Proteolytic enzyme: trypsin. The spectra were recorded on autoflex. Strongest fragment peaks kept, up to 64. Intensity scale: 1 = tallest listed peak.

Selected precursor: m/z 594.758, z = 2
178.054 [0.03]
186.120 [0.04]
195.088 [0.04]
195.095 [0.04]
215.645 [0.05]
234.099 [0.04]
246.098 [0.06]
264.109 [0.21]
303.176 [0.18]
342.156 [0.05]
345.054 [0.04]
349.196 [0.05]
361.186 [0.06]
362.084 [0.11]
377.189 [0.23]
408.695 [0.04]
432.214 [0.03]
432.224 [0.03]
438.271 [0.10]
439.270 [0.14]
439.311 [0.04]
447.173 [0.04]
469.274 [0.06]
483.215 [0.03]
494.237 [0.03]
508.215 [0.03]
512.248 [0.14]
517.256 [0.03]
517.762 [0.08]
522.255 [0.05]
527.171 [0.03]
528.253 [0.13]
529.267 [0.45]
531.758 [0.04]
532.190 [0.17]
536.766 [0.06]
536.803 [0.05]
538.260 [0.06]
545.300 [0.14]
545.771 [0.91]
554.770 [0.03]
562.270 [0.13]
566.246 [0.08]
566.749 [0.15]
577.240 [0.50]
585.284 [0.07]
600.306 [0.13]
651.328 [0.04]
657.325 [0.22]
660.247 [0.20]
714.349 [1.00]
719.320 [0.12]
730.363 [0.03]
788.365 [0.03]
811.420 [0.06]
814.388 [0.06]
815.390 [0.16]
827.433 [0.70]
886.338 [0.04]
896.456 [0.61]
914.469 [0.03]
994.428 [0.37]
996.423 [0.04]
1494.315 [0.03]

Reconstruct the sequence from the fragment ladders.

At charge 2+, a precursor m/z of 594.758 gives a neutral mass of 1187.501 Da.

y ladder as read from the C-terminus, with water plus a proton (19.018) as the base:
y2 303.176: +284.158 = a mass that would fit Q + R
y3 432.224: +129.048 = E
y4 529.267: +97.043 = P
y5 600.306: +71.039 = A
y6 657.325: +57.019 = G
y7 714.349: +57.024 = G
y8 827.433: +113.084 = L/I
y9 994.428: +166.995 = S(+79.97)
Last y ion to MH+: 194.08 = a mass that would fit G + H

In the b series, reading runs from the N-terminus and begins at a proton (1.007):
b2 195.088: +194.081 = a mass that would fit G + H
b3 362.084: +166.996 = S(+79.97)
b5 532.190: +170.106 = a mass that would fit A + V, or G + L/I
b ion 660.247: +128.057 = a mass that would fit Q, or A + G
b ion 886.338: +226.091 = a mass that would fit E + P
(MH+ - H2O) less the final b ion: 284.16 = a mass that would fit Q + R

What the steps support is (194.081 Da)S[Phospho]LGGAPE(284.158 Da); they leave the rest open. L stands for leucine or isoleucine, which have the same mass.

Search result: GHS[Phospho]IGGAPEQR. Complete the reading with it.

The gap of 194.081 is GH, calculated 194.080.
The gap of 284.158 is QR, calculated 284.160.
The peptide's calculated mass is 1187.508 Da.

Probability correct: 0.99
Interpreted peaks:
  195.088 b_2
  264.109 b_3-H3PO4
  303.176 y_2
  362.084 b_3
  377.189 b_4-H3PO4
  432.224 y_3
  512.248 y_4-NH3
  517.256 y_10-H3PO4^2
  529.267 y_4
  532.190 b_5
  545.771 p-H3PO4^2
  562.270 b_7-H3PO4
  566.246 y_10^2
  600.306 y_5
  657.325 y_6
  660.247 b_7
  714.349 y_7
  788.365 b_9-H3PO4
  827.433 y_8
  886.338 b_9
  896.456 y_9-H3PO4
  994.428 y_9